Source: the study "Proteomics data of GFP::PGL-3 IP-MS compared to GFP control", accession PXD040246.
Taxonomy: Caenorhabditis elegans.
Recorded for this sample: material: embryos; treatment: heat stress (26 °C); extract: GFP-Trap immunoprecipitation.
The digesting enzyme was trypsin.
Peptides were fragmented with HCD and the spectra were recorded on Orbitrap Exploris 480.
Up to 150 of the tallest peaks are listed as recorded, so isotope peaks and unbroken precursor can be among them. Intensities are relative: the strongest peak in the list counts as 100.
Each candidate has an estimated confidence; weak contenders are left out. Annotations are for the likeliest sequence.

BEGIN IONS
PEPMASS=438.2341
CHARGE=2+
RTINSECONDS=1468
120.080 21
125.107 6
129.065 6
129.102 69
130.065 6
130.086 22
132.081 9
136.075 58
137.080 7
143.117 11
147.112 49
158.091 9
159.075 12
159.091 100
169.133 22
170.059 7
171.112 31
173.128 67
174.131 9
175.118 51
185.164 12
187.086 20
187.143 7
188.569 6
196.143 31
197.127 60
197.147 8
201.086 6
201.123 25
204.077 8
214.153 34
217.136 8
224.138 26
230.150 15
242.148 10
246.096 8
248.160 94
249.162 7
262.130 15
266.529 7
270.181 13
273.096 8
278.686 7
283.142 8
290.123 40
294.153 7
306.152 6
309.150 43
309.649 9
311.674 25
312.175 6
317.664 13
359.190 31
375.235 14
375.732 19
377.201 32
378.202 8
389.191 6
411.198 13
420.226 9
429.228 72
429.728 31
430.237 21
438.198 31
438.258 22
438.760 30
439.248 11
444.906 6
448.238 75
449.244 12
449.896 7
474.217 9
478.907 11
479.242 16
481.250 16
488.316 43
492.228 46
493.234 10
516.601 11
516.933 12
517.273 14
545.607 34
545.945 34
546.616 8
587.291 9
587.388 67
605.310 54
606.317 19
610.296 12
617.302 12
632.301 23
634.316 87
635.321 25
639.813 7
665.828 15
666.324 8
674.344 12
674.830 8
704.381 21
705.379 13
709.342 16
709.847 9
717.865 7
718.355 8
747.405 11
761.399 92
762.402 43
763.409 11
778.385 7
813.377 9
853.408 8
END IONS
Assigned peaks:
y1-H2O 129.102
y1-NH3 130.086
y1 147.112
W immonium 159.091
a2 214.153
b2-H2O 224.138
y2-H2O 230.150
b2 242.148
y2 248.160
y2 iso1 249.162
y5-NH3²⁺ 309.150
y5-NH3²⁺ iso1 309.649
y5²⁺ 317.664
y3-H2O 359.190
y3 377.201
y3 iso1 378.202
b3-NH3 411.198
p-H2O²⁺ 429.228
p-H2O²⁺ iso1 429.728
y4 448.238
y4 iso1 449.244
b4-H2O 481.250
b5-H2O 610.296
y5 634.316
y5 iso1 635.321
y6 747.405
Possible sequences:
- QLWAETK 0.99
Modified residues: none; Calculated mass: 874.4549 Da; Protein match: Non-specific lipid-transfer protein-like 2 (daf-22, G5EDP2)